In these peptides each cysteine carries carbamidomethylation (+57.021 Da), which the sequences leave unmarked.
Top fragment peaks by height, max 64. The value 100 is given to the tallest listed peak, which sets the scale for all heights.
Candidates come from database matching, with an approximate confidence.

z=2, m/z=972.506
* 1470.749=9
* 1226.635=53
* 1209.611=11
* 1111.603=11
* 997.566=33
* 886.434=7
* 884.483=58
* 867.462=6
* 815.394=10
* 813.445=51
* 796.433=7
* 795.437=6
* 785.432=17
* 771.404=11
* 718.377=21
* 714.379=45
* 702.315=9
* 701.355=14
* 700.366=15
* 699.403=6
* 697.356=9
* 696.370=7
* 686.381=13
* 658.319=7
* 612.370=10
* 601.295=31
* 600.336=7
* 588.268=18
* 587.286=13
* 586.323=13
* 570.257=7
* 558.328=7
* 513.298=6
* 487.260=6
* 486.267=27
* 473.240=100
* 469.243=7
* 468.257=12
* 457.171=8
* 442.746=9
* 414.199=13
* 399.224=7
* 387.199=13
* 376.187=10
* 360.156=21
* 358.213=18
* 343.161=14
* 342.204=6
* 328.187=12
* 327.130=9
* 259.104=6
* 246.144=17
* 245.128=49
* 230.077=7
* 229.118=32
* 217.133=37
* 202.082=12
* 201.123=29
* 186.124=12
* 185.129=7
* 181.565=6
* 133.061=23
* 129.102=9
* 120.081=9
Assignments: 133.061 [y1], 246.144 [y2], 718.377 [y6], 202.082 [b2], 259.104 [b3], 387.199 [b4], 486.267 [b5], 601.295 [b6], 714.379 [b7], 813.445 [b8], 884.483 [b9], 442.746 [b9++], 997.566 [b10], 1111.603 [b11], 1226.635 [b12], 1470.749 [b14], 229.118 [y2-NH3], 343.161 [y3-H2O], 700.366 [y6-H2O], 701.355 [y6-NH3], 815.394 [y7-H2O], 468.257 [b5-H2O], 469.243 [b5-NH3], 696.370 [b7-H2O], 697.356 [b7-NH3], 795.437 [b8-H2O], 867.462 [b9-NH3], 1209.611 [b12-NH3], 686.381 [a7], 185.129 [internal-AI], 186.124 [internal-GK], 217.133 [internal-PF-CO], 230.077 [internal-ND], 245.128 [internal-PF], 327.130 [internal-NDP], 328.187 [internal-VDI], 342.204 [internal-IDL], 358.213 [internal-PFI], 360.156 [internal-DPF], 376.187 [internal-FID], 399.224 [internal-DIVA], 414.199 [internal-AIND], 473.240 [internal-DPFI], 586.323 [internal-PFIDL], 120.081 [imm F]
Match: NSGKVDIVAINDPFIDLN
Assignment confidence: high, 99%
Molecular formula: C86H138N22O29
Matched intensity: 82%
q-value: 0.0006
From protein: Glyceraldehyde-3-phosphate dehydrogenase (GAPDH, P04406)
Location: 24-41
Taxon: Homo sapiens
Order not shown by the fragments: N1-S2, P13-F14, I15-D16

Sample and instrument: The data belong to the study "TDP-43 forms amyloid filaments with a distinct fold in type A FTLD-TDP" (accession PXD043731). Organism(s): Homo sapiens. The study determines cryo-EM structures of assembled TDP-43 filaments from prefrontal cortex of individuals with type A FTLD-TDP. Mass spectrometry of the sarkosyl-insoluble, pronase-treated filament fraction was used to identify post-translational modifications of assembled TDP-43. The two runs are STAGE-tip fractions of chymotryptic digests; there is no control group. The proteins had been digested by chymotrypsin. Spectra were recorded on Orbitrap Eclipse using HCD fragmentation.